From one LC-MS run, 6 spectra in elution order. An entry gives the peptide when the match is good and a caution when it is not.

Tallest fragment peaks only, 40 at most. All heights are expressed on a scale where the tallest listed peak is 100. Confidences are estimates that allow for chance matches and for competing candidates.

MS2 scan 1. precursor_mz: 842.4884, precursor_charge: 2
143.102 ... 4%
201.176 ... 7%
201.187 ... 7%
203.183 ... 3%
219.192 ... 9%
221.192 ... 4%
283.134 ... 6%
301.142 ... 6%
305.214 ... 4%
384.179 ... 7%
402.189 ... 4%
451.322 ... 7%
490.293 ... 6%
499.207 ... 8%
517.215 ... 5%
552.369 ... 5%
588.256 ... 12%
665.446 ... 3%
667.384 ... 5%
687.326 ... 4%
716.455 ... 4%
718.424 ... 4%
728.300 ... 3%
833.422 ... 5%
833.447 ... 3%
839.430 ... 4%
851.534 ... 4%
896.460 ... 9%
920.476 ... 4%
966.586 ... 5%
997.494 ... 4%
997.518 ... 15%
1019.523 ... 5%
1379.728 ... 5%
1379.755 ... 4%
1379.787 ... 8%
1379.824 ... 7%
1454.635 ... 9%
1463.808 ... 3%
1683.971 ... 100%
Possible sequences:
1. (itraq8)-GGAIDDSVITK(itraq8) - 0.90
Intensity explained: 46%
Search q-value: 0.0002
Interpreted peaks: {"451.322": "y1", "552.369": "y2", "665.446": "y3", "851.534": "y5", "966.586": "y6", "490.293": "b3", "833.422": "b6", "920.476": "b7", "1019.523": "b8", "1683.971": "precursor", "305.214": "intact tag"}

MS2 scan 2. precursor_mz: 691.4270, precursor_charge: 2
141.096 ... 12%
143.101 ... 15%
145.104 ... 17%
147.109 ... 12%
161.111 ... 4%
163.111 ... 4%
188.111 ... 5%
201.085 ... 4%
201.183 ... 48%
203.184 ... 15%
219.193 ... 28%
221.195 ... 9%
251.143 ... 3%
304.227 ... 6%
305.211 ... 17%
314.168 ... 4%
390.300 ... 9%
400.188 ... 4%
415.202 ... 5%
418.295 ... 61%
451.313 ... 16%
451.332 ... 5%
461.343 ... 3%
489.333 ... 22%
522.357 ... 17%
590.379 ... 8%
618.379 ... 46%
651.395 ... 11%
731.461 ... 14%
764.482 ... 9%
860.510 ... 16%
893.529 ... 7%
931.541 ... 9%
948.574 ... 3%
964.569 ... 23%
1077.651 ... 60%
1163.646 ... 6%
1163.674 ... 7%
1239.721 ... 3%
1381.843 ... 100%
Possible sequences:
1. (itraq8)-LAEIEAK(itraq8) - 0.95
Intensity explained: 58%
Interpreted peaks: {"451.313": "y1", "522.357": "y2", "651.395": "y3", "764.482": "y4", "893.529": "y5", "964.569": "y6", "418.295": "b1", "489.333": "b2", "618.379": "b3", "731.461": "b4", "860.510": "b5", "931.541": "b6", "390.300": "a1", "461.343": "a2", "590.379": "a3", "1381.843": "precursor", "305.211": "intact tag"}

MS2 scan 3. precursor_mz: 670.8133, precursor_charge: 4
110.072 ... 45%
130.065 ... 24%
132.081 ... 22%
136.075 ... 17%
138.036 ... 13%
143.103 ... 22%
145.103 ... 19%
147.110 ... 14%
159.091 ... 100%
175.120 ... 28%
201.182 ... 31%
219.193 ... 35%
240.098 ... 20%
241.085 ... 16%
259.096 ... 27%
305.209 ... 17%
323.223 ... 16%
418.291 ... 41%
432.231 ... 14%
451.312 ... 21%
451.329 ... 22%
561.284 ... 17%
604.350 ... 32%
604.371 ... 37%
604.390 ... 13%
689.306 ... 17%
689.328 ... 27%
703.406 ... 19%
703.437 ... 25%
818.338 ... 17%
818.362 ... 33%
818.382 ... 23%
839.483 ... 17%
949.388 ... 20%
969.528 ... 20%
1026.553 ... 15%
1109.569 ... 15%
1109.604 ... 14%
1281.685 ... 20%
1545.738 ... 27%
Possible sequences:
1. (itraq8)-IGEVHEGTATMDWMEQEQER - 0.99
Intensity explained: 47%
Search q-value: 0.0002
Interpreted peaks: {"175.120": "y1", "689.328": "y5", "818.362": "y6", "949.388": "y7", "418.291": "b1", "604.371": "b3", "703.437": "b4", "969.528": "b6", "1026.553": "b7", "1545.738": "b12", "1109.604": "b8-H2O", "1281.685": "b10-H2O", "110.072": "immonium H", "159.091": "immonium W"}

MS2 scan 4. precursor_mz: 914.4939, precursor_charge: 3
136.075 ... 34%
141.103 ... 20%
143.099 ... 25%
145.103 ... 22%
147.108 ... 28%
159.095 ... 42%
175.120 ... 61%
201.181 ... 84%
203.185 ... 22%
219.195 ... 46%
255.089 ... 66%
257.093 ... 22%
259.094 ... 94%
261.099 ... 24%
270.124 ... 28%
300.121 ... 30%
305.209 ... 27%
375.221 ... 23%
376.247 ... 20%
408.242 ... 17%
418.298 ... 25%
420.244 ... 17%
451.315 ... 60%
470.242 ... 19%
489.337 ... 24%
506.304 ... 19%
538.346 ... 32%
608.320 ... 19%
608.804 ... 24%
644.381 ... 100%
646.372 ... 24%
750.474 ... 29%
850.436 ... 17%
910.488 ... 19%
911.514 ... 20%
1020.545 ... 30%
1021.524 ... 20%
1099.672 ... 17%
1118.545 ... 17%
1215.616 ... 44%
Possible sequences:
1. (itraq8)-WSVQSGAIATAYISYDSVSK(itraq8) - 0.60
Interpreted peaks: {"451.315": "y1", "538.346": "y2", "420.244": "y5++", "1020.545": "b7", "136.075": "immonium Y", "159.095": "immonium W"}

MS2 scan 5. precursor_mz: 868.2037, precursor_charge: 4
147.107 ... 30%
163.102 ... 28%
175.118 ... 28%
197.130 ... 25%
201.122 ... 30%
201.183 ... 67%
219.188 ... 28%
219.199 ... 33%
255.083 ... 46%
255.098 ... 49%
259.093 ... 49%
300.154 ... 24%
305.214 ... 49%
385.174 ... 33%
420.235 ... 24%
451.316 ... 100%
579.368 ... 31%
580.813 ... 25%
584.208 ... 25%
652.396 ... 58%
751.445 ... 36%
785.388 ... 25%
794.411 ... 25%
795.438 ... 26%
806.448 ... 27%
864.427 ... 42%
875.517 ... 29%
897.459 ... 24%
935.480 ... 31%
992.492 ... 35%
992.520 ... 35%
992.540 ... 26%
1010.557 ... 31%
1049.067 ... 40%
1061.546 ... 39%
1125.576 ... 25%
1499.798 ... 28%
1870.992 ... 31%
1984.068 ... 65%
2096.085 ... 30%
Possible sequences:
1. (itraq8)-DSQTEPVVAEVVDTIINDETVEMAEK(itraq8) - 0.60
Interpreted peaks: {"451.316": "y1", "1010.557": "y6", "420.235": "b1", "1061.546": "b7", "992.540": "y6-H2O", "1870.992": "b15-NH3", "1984.068": "b16-NH3", "300.154": "internal VAE", "305.214": "intact tag"}

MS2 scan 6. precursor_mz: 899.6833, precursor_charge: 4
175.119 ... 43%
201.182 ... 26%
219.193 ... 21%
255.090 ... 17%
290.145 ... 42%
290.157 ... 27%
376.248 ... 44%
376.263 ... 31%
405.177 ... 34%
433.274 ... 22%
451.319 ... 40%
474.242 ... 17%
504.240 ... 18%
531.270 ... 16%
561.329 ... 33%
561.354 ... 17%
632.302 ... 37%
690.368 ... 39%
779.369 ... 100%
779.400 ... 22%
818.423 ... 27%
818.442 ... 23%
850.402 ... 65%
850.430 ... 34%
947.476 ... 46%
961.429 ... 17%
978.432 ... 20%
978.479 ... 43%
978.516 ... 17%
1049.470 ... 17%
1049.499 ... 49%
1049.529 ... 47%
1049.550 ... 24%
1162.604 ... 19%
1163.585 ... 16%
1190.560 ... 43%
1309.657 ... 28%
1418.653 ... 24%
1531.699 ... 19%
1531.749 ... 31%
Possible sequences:
1. (itraq8)-AGQEQENEGGNIFSGFTSEFLAQAFQVDDR - 0.99
Intensity explained: 64%
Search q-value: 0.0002
Interpreted peaks: {"175.119": "y1", "290.145": "y2", "405.177": "y3", "504.240": "y4", "632.302": "y5", "779.369": "y6", "850.402": "y7", "978.479": "y8", "1049.499": "y9", "1162.604": "y10", "1309.657": "y11", "376.248": "b1", "433.274": "b2", "561.329": "b3", "690.368": "b4", "818.423": "b5", "947.476": "b6", "1190.560": "b8", "1418.653": "b11", "1531.749": "b12", "961.429": "y8-NH3"}

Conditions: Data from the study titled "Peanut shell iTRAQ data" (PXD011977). Organism(s): Arachis hypogaea. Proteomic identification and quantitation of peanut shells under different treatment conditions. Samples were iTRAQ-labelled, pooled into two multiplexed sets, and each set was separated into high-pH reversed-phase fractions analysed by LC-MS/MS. Sample conditions: run type: fraction series; material: shell; extract: high-pH reversed-phase peptide fraction; itraq channels: mixed treatment conditions. The enzyme used for digestion was trypsin. Acquisition was done on TripleTOF 5600.